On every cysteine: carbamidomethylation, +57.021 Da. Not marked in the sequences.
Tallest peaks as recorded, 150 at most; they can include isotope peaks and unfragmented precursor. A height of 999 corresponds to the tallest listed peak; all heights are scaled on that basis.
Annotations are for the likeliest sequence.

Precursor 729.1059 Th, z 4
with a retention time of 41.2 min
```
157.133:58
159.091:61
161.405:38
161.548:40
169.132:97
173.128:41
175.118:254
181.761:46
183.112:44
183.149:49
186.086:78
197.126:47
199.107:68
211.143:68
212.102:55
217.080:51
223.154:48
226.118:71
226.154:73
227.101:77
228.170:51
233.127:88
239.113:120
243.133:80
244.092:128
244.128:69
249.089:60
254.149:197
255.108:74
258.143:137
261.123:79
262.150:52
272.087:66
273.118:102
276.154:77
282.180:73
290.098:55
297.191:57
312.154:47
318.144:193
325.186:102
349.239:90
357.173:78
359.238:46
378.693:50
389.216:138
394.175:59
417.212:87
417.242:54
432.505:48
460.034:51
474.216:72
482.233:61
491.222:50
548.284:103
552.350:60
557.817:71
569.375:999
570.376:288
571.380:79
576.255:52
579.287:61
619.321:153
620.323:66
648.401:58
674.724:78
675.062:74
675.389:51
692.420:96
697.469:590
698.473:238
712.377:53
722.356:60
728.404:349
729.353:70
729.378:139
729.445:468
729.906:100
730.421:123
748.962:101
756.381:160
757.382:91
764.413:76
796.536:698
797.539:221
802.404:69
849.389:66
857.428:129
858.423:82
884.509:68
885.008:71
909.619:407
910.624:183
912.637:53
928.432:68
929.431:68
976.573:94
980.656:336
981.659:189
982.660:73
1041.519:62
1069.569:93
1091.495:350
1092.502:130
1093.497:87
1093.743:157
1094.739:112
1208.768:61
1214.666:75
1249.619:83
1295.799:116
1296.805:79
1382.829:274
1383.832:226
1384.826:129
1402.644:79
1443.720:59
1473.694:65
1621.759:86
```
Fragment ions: y_1 = 175.118, y_3 = 417.242, y_4 = 548.284, y_5 = 619.321, y_6 = 756.381, y_6(2+) = 378.693, y_7 = 857.428, y_12 = 1402.644, y_13 = 1473.694, b_2 = 244.128, b_2-H2O = 226.118, b_2-NH3 = 227.101, y_5 isotope = 620.323, y_6 isotope = 757.382
Candidates:
1. KDQLLFTYFHFASSEELTHAMLER | fairly high, 90%
Modifications: none
Calculated mass: 2912.4167 Da
Error: -7.6 ppm
Intensity explained: 10%
Bond coverage: 9 of 23

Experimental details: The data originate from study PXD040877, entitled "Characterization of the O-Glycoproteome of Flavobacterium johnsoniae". The analysed material came from Flavobacterium johnsoniae UW101. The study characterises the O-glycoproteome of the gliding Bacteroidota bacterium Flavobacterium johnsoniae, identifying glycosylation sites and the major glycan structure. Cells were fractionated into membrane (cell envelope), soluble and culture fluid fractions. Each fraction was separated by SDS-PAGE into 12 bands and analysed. The sample: strain: UW101; material: soluble fraction; extract: SDS-PAGE gel bands, trypsin digest. The proteins had been digested by trypsin. The mass spectrometer used for acquisition was Orbitrap Fusion Lumos.